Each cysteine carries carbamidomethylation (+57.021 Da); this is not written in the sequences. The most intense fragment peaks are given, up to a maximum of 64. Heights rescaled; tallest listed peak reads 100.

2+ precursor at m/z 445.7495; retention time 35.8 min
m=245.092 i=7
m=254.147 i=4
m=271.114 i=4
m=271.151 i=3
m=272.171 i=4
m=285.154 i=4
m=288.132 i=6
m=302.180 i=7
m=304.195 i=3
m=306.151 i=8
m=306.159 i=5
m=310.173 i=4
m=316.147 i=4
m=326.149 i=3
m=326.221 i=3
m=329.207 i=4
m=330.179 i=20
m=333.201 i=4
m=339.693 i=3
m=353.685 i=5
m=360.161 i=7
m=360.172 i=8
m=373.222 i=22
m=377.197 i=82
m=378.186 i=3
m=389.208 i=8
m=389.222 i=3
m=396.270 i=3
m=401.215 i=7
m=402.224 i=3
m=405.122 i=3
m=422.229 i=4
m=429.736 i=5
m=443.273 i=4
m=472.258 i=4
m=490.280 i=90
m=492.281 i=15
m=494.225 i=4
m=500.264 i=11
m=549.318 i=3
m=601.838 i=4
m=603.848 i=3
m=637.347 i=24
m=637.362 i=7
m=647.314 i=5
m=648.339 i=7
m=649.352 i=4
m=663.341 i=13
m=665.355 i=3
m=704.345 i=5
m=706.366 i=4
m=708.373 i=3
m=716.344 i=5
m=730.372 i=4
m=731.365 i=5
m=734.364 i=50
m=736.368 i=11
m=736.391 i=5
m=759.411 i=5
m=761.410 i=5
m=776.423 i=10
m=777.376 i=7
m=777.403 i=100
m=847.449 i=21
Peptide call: LAS[Dehydrated]FIAMR, probability 90%
Modifications: dehydration on S3
Theoretical neutral mass: 889.4844 Da
Intensity explained: 55%
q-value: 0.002
Source protein: Large ribosomal subunit protein uL13 (rplM, A0A0H3C7X8)
Protein's organism: Caulobacter vibrioides
Neutral mass: 889.484 Da
What each peak is:
777.403	y7
490.280	y4
377.197	y3
637.347	y5
373.222	a4
330.179	internal-S[Dehydrated]FI
360.172	y3-NH3
389.208	y7 2+
401.215	b4
288.132	internal-AS[Dehydrated]F
353.685	y6 2+
306.159	y2
759.411	y7-H2O
706.366	y6
254.147	b3

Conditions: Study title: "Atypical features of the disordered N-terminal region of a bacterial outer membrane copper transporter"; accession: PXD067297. The sample was obtained from Caulobacter vibrioides NA1000. Experimental condition: strain: NA1000; medium: PYE. For digestion, trypsin was used. Tandem mass spectra were obtained on timsTOF Pro.